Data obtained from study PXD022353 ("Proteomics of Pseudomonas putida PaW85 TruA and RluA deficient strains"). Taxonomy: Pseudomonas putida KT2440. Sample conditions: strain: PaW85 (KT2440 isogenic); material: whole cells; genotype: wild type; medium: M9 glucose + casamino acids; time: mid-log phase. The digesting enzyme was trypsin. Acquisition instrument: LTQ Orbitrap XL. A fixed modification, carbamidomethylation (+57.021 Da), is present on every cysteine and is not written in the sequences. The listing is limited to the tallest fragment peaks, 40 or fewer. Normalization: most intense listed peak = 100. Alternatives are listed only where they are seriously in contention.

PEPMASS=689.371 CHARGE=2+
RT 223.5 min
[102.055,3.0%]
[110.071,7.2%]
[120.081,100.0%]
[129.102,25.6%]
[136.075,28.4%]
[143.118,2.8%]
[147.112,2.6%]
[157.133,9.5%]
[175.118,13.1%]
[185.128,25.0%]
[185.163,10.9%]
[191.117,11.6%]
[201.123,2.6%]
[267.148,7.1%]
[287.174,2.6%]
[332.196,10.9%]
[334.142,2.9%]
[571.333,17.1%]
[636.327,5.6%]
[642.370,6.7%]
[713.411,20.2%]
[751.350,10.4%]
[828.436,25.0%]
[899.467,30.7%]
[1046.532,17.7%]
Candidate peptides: {"LAFFADAAPLWR": 0.99}
Molecular formula: C68H96N16O15; Theoretical neutral mass: 1376.7241 Da; Intensity explained: 70%; Bonds covered: 8 of 11; Precursor neutral mass: 1376.727 Da; Order not fixed by the main ion series: L1-A2, P9-W11
Explained peaks: Imm-F = 120.081, a2 = 157.133, y1 = 175.118, b2 = 185.128, b3 = 332.196, FAD internal = 334.142, y4 = 571.333, y5 = 642.370, y6 = 713.411, y7 = 828.436, y8 = 899.467, y9 = 1046.532